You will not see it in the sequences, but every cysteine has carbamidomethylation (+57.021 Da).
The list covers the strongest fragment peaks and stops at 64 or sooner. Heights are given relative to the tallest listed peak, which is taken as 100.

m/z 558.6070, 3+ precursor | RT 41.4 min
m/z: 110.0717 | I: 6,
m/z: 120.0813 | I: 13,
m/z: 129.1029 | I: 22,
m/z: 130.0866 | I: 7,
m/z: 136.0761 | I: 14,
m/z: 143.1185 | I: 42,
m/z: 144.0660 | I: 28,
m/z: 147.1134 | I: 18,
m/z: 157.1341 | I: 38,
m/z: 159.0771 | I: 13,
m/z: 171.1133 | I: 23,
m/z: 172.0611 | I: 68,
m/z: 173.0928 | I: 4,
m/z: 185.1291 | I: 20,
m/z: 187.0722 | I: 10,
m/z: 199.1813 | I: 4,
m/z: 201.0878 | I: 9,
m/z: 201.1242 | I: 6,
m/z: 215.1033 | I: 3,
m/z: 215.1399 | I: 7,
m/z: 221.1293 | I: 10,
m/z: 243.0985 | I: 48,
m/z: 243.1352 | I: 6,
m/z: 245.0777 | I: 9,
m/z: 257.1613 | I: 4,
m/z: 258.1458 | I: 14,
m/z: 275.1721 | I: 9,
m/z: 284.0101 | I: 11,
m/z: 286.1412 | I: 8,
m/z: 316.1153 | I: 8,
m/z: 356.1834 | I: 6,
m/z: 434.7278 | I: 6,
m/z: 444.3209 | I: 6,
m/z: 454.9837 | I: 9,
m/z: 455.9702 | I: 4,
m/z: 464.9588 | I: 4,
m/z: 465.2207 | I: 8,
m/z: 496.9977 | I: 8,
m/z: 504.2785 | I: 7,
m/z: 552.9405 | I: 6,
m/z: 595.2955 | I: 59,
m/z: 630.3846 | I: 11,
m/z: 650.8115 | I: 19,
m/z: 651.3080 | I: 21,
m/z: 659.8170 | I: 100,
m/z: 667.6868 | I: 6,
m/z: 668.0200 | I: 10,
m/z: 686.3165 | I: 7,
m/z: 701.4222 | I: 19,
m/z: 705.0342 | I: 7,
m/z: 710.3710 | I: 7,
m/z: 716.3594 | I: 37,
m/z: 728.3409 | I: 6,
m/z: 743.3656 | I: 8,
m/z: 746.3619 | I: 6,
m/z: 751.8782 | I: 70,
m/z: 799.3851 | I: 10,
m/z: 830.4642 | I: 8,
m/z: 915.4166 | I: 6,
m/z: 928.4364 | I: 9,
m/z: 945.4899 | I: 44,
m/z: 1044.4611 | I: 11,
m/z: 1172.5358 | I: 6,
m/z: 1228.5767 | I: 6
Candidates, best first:
- [+42.0106]-EALEAAEREETQQK [firm, 99%]
PTMs: acetylation on the N-terminus | Molecular formula: C68H112N20O29 | Calculated mass: 1672.7904 Da | Cleavages seen: 7 of 13 | Taxon: Homo sapiens | Stretches of unproven order: A5-E10, T11-Q12
Fragment matches:
m/z 659.82: y11++
m/z 751.88: y13++
m/z 172.06: b1
m/z 595.30: y10++
m/z 243.10: b2
m/z 157.13: internal AL-CO
m/z 716.36: y12++
m/z 144.07: a1
m/z 129.10: y1-H2O
m/z 651.31: y11-NH3++
m/z 185.13: internal AL
m/z 650.81: y11-H2O++
m/z 147.11: y1
m/z 258.15: y2-NH3
m/z 275.17: y2
m/z 201.09: internal EA
m/z 743.37: y13-NH3++
m/z 215.14: internal LE-CO
m/z 504.28: y4
m/z 130.09: y1-NH3
m/z 243.14: internal LE
m/z 356.18: b3
m/z 173.09: internal EA-CO
m/z 257.16: y2-H2O
m/z 215.10: a2

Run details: Source species: Homo sapiens. Protein cleavage by trypsin. MS/MS fragmentation: HCD.